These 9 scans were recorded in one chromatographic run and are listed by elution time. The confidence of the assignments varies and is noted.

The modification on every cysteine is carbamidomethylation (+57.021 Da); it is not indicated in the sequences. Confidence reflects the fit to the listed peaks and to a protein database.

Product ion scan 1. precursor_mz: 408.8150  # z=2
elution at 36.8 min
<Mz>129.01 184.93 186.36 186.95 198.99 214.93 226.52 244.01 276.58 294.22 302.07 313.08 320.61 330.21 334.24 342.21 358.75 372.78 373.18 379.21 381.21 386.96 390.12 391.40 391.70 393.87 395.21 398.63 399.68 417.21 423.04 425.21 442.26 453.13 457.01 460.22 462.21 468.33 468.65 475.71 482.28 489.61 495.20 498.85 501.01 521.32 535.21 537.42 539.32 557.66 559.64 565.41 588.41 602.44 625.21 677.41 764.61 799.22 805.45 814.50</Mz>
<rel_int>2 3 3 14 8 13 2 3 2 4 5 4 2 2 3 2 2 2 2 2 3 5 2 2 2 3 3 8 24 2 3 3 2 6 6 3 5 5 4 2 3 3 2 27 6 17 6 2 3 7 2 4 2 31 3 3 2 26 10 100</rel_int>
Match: no confident match

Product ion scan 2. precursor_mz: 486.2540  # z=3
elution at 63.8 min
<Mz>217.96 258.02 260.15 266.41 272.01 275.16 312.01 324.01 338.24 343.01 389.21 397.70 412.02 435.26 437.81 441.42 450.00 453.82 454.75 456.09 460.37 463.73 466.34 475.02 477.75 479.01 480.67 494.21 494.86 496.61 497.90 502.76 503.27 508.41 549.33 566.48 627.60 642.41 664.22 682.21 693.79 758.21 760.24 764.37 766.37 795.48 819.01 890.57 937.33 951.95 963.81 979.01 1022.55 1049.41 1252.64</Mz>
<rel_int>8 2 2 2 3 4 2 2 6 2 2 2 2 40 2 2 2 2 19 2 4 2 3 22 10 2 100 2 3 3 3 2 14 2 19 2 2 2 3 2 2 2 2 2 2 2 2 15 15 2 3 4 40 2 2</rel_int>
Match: LLHITDTNNPYR
Conf.: fairly confident, 85%
Molecular formula: C64H101N19O20; Theoretical neutral mass: 1455.7470 Da; Mass error: -4.7 ppm; Bonds covered: 5 of 11; Protein's organism: Desulfonema magnum; Stretches of unproven order: L1-D6, Y11-R12
Annotation:
m/z 275.16: y_4++
m/z 338.24: y_2
m/z 397.70: b_7++
m/z 435.26: y_3
m/z 454.75: b_8++
m/z 480.67: precursor-H2O+++
m/z 502.76: b_9-H2O++
m/z 549.33: y_4
m/z 764.37: y_6
m/z 890.57: b_8-H2O
m/z 1022.55: b_9

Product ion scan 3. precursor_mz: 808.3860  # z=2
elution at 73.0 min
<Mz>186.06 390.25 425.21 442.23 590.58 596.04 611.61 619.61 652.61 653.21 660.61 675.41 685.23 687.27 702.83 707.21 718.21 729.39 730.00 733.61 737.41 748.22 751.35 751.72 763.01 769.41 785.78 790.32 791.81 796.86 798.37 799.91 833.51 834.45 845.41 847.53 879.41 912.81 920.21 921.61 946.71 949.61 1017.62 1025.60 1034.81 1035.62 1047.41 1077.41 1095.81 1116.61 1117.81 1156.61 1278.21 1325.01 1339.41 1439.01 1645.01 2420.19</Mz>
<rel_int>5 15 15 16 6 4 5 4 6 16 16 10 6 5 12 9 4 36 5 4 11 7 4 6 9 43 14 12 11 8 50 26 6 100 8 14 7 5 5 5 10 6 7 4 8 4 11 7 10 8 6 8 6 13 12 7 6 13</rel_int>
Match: GTPDEVAVQESINTR
Conf.: fairly confident, 95%
Molecular formula: C66H110N20O27; Theoretical neutral mass: 1614.7849 Da; Mass error: -17.0 ppm; Bonds covered: 7 of 14; Protein's organism: Desulfonema magnum; Stretches of unproven order: G1-T2, P3-E5, Q9-E10, S11-I12, N13-R15
Annotation:
m/z 390.25: y_3
m/z 590.58: y_5
m/z 729.39: y_13++
m/z 751.35: b_8-H2O
m/z 769.41: b_8
m/z 847.53: y_7
m/z 879.41: b_9-H2O
m/z 946.71: y_8
m/z 1017.62: y_9
m/z 1116.61: y_10
m/z 1117.81: y_10 isotope

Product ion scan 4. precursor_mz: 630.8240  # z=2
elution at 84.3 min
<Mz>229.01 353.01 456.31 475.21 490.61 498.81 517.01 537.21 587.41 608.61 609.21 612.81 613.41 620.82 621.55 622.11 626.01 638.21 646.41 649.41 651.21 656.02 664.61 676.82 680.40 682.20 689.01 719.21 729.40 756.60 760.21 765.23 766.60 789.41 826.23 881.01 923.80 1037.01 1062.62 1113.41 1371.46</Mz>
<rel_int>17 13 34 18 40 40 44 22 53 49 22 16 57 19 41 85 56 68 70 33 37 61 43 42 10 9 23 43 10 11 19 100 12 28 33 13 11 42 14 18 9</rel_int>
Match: unidentified

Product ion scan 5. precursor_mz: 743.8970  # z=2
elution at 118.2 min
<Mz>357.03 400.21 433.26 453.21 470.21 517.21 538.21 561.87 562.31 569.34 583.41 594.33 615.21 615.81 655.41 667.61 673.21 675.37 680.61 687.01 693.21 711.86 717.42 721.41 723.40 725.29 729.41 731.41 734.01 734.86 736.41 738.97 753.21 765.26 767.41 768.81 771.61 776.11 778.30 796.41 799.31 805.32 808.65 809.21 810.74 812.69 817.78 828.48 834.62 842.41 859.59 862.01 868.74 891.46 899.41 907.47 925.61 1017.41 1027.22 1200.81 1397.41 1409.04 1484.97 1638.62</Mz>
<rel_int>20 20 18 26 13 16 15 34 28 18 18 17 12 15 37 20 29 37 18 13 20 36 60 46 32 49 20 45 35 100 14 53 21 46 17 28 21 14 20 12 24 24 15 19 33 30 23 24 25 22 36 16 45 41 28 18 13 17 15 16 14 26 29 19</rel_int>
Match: IGDALASLALEEER
Conf.: fairly confident, 85%
Molecular formula: C63H107N17O24; Theoretical neutral mass: 1485.7675 Da; Mass error: +8.0 ppm; Bonds covered: 6 of 13; Protein's organism: Desulfonema magnum; Stretches of unproven order: I1-A4, A6-S7, L8-A9, E12-R14
Annotation:
m/z 357.03: b_4
m/z 433.26: y_3
m/z 470.21: b_5
m/z 562.31: y_4
m/z 675.37: y_5
m/z 723.40: b_8-H2O
m/z 729.41: y_6-NH3
m/z 734.86: precursor-H2O++
m/z 812.69: b_9
m/z 842.41: y_7-NH3
m/z 859.59: y_7
m/z 907.47: b_10-H2O
m/z 925.61: b_10
m/z 1017.41: y_9

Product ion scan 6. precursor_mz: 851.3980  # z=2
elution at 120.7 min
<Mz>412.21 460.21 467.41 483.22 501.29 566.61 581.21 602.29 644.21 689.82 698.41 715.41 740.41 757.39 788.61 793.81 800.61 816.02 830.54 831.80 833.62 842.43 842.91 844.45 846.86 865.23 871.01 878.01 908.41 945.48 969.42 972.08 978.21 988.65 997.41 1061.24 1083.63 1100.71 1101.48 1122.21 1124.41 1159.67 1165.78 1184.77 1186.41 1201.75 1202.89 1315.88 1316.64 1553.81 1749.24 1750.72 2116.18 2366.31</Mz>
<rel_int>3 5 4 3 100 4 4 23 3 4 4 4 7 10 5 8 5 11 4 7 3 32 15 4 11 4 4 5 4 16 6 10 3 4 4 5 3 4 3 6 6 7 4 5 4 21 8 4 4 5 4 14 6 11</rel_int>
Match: no peptide assigned

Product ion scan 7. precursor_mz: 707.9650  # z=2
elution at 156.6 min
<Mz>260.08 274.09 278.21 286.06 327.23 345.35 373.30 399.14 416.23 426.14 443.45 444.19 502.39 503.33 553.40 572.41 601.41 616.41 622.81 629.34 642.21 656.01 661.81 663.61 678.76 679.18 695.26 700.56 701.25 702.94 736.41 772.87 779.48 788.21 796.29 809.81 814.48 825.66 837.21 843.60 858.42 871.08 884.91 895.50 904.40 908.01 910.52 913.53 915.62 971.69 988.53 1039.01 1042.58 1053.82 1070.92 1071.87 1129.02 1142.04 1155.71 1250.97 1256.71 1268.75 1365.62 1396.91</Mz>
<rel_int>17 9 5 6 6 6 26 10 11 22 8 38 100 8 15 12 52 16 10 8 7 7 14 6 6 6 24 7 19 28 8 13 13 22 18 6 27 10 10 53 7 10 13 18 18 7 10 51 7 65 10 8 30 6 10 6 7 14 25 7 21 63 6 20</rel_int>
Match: not identified

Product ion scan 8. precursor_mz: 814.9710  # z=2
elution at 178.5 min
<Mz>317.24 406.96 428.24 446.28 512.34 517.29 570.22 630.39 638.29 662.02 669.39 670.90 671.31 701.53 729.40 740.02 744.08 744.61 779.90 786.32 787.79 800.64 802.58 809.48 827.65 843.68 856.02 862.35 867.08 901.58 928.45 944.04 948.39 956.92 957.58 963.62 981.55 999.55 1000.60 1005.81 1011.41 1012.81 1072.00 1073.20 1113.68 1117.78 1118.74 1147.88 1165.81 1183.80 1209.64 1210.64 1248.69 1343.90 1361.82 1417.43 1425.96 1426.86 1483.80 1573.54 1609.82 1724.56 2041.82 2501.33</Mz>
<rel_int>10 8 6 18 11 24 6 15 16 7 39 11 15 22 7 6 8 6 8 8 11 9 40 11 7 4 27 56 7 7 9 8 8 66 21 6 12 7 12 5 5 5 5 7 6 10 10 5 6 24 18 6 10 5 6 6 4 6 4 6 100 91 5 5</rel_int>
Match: GGIKMALDNVIAEGIK
Conf.: fairly confident, 90%
Molecular formula: C71H125N19O22S; Theoretical neutral mass: 1627.8967 Da; Mass error: +18.8 ppm; Bonds covered: 8 of 15; Protein's organism: Desulfonema magnum; Stretches of unproven order: G1-I3, K4-L7, G14-K16
Annotation:
m/z 317.24: y_3
m/z 428.24: y_4-H2O
m/z 446.28: y_4
m/z 517.29: y_5
m/z 630.39: y_6
m/z 671.31: b_7
m/z 701.53: y_13++
m/z 729.40: y_7
m/z 786.32: b_8 or y_15++
m/z 843.68: y_8
m/z 981.55: b_10-H2O
m/z 999.55: b_10
m/z 1183.80: b_12

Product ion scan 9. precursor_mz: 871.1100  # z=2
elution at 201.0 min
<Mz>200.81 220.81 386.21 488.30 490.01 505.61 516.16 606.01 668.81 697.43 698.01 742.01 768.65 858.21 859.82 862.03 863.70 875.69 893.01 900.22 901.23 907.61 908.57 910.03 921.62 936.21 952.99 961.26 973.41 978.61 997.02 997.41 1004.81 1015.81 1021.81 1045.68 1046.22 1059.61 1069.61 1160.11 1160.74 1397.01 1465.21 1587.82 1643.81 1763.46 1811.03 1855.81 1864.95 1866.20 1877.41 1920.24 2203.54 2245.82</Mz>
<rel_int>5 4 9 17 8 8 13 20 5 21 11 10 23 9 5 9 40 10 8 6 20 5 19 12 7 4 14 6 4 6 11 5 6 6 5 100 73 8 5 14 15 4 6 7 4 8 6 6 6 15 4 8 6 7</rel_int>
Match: none found

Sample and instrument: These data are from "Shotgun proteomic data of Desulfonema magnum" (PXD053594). Organism: Desulfonema magnum str. Montpellier. Protein cleavage by trypsin. Acquired on Bruker Daltonics amaZon series. Low-resolution MS/MS; allow 0.5 m/z on fragment masses.